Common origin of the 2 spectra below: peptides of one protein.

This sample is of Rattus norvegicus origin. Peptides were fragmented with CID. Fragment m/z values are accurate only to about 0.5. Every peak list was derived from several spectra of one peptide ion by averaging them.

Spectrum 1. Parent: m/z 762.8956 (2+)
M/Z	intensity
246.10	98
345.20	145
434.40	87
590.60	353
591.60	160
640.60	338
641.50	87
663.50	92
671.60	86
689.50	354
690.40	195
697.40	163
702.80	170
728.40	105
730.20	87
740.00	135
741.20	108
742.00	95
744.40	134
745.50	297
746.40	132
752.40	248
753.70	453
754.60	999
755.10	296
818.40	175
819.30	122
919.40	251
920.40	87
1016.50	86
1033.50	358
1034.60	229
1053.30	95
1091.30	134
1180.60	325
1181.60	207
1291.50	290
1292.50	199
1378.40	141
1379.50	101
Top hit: MNVFNTEVRSLSK
Conf.: confident
Not ruled out: none close
Fragment assignments:
- 246.10: b2+
- 345.20: b3+ or y6++
- 434.40: y4+
- 590.60: y10++ or y5+
- 640.60: y11++
- 689.50: y6+
- 690.40: y6+ 13C
- 697.40: y12++
- 753.70: precursor-H2O++
- 818.40: y7+
- 919.40: y8+
- 920.40: y8+ 13C
- 1016.50: y9-NH3+
- 1033.50: y9+
- 1034.60: y9+ 13C
- 1091.30: b9+
- 1180.60: y10+
- 1181.60: y10+ 13C
- 1291.50: b11+
- 1292.50: b11+ 13C
- 1378.40: b12+
- 1379.50: b12+ 13C

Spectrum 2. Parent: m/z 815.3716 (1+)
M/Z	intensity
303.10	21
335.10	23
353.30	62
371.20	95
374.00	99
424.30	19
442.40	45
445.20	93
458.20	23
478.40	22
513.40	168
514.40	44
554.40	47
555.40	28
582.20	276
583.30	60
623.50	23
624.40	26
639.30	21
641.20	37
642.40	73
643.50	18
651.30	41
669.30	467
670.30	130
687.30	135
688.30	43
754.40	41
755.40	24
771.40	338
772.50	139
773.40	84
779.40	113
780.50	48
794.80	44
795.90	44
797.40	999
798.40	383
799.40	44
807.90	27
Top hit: [Acetyl]-MEAAHSK
Conf.: confident
Not ruled out: none close
Fragment assignments:
- 371.20: y3+
- 374.00: b3+
- 445.20: b4+
- 513.40: y5+
- 514.40: y5+ 13C
- 582.20: b5+
- 583.30: b5+ 13C
- 669.30: b6+
- 670.30: b6+ 13C
- 797.40: precursor-H2O+

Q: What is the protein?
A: Sarcoplasmic/endoplasmic reticulum calcium ATPase 1 (Atp2a1, Q64578).

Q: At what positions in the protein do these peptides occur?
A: MEAAHSK (1-7), MNVFNTEVRSLSK (452-464).

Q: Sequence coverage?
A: The covered part amounts to 20 of 994 residues (2%).